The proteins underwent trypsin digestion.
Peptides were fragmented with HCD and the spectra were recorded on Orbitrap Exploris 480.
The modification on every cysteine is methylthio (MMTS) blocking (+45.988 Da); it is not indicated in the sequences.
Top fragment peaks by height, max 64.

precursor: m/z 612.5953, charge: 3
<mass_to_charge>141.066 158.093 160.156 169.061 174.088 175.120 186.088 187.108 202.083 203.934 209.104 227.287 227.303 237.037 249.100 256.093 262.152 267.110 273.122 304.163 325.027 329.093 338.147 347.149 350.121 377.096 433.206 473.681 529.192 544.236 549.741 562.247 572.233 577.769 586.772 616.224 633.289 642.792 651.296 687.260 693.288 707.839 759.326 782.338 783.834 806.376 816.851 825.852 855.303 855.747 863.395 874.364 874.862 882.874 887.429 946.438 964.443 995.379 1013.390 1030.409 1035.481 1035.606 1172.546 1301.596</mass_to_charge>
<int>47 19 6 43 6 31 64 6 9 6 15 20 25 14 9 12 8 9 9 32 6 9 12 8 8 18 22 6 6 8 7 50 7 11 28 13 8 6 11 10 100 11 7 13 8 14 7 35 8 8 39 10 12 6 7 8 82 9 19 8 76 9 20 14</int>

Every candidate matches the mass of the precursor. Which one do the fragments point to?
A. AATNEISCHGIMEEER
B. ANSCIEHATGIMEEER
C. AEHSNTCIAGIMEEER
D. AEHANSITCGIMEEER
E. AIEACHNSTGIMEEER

Choice B, ANSCIEHATGIMEEER.

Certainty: high
Matched peaks:
* 158.09 = a2
* 169.06 = b2-NH3
* 174.09 = int. NS-CO
* 175.12 = y1
* 186.09 = b2
* 202.08 = int. NS
* 209.10 = int. HA
* 237.04 = int. SC
* 249.10 = int. EH-H2O
* 256.09 = b3-NH3
* 267.11 = int. EH
* 273.12 = b3
* 304.16 = y2
* 338.15 = y5-H2O 2+
* 347.15 = y5 2+
* 350.12 = int. SCI
* 433.21 = y3
* 529.19 = int. CIEH
* 544.24 = y4-H2O
* 562.25 = y4
* 577.77 = y10-H2O 2+
* 586.77 = y10 2+
* 651.30 = y11 2+
* 693.29 = y5
* 707.84 = y12 2+
* 782.34 = y13 2+
* 806.38 = y6
* 816.85 = y14-H2O 2+
* 825.85 = y14 2+
* 863.40 = y7
* 874.36 = y15-NH3 2+
* 874.86 = y15-NH3 2+ isotope
* 882.87 = y15 2+
* 946.44 = y8-H2O
* 964.44 = y8
* 1013.39 = b10-NH3
* 1030.41 = b10
* 1035.48 = y9
* 1172.55 = y10
* 1301.60 = y11